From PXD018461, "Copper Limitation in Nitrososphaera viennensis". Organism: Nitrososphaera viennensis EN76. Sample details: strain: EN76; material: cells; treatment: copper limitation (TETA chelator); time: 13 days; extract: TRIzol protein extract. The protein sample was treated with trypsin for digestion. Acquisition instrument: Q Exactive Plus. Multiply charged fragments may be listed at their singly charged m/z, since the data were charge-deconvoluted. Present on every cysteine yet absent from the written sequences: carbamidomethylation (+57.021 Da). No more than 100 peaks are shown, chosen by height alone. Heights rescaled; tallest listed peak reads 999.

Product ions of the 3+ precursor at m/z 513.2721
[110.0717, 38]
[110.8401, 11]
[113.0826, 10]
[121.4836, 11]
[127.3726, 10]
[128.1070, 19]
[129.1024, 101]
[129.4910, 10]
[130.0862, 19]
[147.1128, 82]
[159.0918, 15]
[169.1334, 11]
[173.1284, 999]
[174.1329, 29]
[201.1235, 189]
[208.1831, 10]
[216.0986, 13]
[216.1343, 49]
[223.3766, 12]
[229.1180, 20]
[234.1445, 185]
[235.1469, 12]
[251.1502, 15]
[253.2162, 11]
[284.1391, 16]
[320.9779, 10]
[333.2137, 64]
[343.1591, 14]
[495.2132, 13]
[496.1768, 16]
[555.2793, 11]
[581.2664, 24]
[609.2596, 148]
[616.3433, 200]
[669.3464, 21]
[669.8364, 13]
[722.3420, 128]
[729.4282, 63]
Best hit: SLIDNEHLPWVSK, almost certain, 99%
Precursor mass error: +0.5 ppm; Protein: Phosphoglycerate kinase (pgk, A0A060HG26); Neutral mass: 1536.794 Da
Peak identities: 110.0717 [immonium H] | 129.1024 [y1-H2O] | 130.0862 [y1-NH3] | 147.1128 [y1] | 159.0918 [immonium W] | 173.1284 [a2] | 174.1329 [a2 M+1] | 201.1235 [b2] | 216.1343 [y2-H2O] | 229.1180 [internal ID] | 234.1445 [y2] | 235.1469 [y2 M+1] | 251.1502 [internal HL] | 284.1391 [internal PW] | 333.2137 [y3] | 343.1591 [internal IDN] | 496.1768 [internal DNEH] | 616.3433 [y5] | 669.3464 [y11^2] | 729.4282 [y6]